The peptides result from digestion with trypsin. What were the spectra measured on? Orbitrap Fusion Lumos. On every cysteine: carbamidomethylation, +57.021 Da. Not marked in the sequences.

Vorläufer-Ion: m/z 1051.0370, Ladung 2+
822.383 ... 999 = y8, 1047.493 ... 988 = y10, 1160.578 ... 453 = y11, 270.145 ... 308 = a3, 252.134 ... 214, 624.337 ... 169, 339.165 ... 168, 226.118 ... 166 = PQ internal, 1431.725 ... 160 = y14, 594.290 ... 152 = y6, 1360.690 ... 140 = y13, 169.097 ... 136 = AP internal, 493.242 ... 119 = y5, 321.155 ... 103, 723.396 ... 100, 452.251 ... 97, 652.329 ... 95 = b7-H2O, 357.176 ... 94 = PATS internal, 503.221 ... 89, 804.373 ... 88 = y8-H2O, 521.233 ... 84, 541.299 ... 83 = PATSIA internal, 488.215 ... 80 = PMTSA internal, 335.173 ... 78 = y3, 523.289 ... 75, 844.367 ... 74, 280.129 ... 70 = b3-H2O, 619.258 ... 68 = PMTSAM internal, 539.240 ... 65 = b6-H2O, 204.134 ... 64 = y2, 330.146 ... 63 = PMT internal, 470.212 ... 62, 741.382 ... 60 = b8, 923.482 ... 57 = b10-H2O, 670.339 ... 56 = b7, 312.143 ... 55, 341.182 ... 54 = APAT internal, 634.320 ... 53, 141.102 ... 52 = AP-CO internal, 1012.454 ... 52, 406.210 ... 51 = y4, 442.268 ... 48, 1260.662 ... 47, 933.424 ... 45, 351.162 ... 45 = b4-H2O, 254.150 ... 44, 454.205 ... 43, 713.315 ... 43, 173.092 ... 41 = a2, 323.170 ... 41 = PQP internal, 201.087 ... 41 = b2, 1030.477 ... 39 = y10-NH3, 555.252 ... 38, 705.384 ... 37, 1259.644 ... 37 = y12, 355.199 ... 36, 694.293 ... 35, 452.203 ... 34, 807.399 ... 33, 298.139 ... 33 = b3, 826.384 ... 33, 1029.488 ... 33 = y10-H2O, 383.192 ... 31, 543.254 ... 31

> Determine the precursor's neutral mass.
Take the m/z, subtract 1.00728, multiply what remains by 2, and you get 2100.059 Da.

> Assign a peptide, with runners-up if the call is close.
1) EAPATSIATVLPQPMTSAMGK 99%

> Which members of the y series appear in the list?
y2, y3, y4, y5, y6, y8, y10, y11, y12, y13 and y14.

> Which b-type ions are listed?
b2, b3, b7 and b8.